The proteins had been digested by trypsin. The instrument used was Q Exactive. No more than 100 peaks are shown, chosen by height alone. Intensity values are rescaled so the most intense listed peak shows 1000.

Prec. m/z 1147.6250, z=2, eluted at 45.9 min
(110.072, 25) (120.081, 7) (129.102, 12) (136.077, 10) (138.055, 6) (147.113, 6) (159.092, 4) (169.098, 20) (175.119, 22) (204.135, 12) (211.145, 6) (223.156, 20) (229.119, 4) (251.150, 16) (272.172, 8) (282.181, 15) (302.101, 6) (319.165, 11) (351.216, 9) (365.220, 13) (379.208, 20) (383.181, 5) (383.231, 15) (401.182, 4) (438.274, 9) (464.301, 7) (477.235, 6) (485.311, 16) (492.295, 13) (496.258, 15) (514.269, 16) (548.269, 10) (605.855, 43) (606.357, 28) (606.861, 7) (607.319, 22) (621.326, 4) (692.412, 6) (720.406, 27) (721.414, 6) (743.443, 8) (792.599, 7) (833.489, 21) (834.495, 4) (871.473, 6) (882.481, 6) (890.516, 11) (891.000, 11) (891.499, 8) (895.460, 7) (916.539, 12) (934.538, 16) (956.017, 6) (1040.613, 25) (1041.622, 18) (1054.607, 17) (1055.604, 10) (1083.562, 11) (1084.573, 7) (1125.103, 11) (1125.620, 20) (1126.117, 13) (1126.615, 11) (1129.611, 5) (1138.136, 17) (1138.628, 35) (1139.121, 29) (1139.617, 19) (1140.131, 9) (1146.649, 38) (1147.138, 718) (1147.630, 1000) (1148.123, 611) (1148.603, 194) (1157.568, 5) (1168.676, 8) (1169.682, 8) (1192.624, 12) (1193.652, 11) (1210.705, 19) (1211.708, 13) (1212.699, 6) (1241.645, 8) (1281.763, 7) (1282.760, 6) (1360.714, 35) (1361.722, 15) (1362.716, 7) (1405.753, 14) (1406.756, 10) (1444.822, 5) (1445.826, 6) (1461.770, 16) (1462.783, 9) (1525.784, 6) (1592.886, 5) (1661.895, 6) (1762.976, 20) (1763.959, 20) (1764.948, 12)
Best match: VAAHLDLLTPAPTVFTVAGTN[Deamidated]GK
Conf.: 98%
PTMs: deamidation on N21
Chemical formula: C104H168N26O32
Theoretical neutral mass: 2293.2318 Da
Mass error: +1.6 ppm
Share of listed intensity explained: 55%
Backbone bonds with an ion: 13 of 22
Neutral mass: 2293.235 Da
Ions assigned:
mz,ion
147.113,y1
204.135,y2
319.165,y3
477.235,y5
548.269,y6
895.460,y9
1192.624,y12
1360.714,y14
1461.770,y15
379.208,b4
492.295,b5
607.319,b6
720.406,b7
833.489,b8
934.538,b9
129.102,y1-H2O
351.216,a4
464.301,a5
692.412,a7
1138.628,precursor-H2O^2
1147.630,precursor^2
383.231,int LTPA
110.072,immonium H
120.081,immonium F
721.414,b7 13C
834.495,b8 13C
1139.121,precursor-H2O^2 13C
1139.617,precursor-H2O^2 13C2
1148.123,precursor^2 13C
1361.722,y14 13C
1362.716,y14 13C2
1462.783,y15 13C